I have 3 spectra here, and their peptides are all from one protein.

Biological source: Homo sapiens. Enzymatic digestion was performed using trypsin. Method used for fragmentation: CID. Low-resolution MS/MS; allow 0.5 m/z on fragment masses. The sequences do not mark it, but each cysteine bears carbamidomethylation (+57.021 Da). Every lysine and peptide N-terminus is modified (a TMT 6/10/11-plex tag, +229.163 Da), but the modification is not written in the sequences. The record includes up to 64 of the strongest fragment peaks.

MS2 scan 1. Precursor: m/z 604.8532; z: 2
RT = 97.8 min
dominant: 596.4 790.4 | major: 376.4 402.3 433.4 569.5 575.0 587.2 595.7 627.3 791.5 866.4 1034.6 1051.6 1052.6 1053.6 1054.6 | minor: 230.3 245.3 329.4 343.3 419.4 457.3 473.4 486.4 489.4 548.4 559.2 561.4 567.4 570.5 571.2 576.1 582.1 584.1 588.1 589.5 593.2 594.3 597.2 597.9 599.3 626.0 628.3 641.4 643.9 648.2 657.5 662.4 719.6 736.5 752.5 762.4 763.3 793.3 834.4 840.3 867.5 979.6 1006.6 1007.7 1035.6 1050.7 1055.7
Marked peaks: b5 (790.4); y7 (866.4); b4 (627.3); b5 13C (791.5); b7 (1034.6); a5 (762.4); b1 (343.3); y7 13C (867.5); y6 (752.5); b7 13C (1035.6); b4 13C (628.3); b2 (457.3); y3 (419.4); a3 (486.4)
Interpretation: LNGLYPFR
Chance of being right: 90%

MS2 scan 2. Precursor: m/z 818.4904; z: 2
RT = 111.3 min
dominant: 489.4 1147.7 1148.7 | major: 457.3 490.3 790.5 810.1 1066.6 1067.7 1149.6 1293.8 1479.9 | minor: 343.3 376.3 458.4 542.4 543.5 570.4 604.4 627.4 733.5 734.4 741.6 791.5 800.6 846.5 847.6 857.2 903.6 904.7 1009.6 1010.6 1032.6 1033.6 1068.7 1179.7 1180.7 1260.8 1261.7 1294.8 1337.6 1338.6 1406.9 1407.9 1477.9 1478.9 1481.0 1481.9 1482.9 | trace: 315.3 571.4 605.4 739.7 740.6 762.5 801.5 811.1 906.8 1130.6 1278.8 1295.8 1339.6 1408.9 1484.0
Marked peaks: b8 (1147.7); y2 (489.4); b8 13C (1148.7); y7 (1066.6); y7 13C (1067.7); b2 (457.3); b5 (790.5); y2 13C (490.3); y9 (1293.8); y9 13C (1294.8); b6 (903.6); b3 (570.4); b7 (1032.6); a3 (542.4); y5 (846.5); b4 (627.4); y1 (376.3); y4 (733.5); y3 (604.4); y8 (1179.7); b1 (343.3); b6 13C (904.7); b7 13C (1033.6); b9 (1260.8); b5 13C (791.5); y6 (1009.6); y4 13C (734.4); y5 13C (847.6); b9 13C (1261.7); b2 13C (458.4); y8 13C (1180.7); a5 (762.5); b3 13C (571.4); y3 13C (605.4); b8-17 (1130.6); a1 (315.3)
Interpretation: LNIGYIEDLK
Chance of being right: 99%

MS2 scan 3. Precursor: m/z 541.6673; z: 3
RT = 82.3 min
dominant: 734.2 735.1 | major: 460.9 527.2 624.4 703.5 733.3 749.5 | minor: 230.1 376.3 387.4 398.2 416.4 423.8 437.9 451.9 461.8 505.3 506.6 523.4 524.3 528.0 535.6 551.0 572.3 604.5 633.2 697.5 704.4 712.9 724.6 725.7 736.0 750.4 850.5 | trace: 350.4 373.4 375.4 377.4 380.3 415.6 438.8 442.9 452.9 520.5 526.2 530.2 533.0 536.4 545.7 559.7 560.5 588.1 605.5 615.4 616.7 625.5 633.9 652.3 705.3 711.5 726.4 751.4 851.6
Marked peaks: b6^2+ (624.4); y4 (749.5); b3^2+ (437.9); y1 (376.3); y6^2+ (604.5); b2^2+ (387.4); y4 13C (750.4); b1 (416.4); y5 (850.5); y2 (505.3); y4^2+ (375.4); y3 (652.3); y1 13C (377.4); y5 13C (851.6)
Interpretation: WKTPFEK
Chance of being right: 99%

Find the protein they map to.
Plasminogen activator inhibitor 2 (SERPINB2, P05120).

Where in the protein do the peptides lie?
WKTPFEK (208-214), LNGLYPFR (216-223), LNIGYIEDLK (241-250).

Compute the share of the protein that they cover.
6% (25 of 415 residues).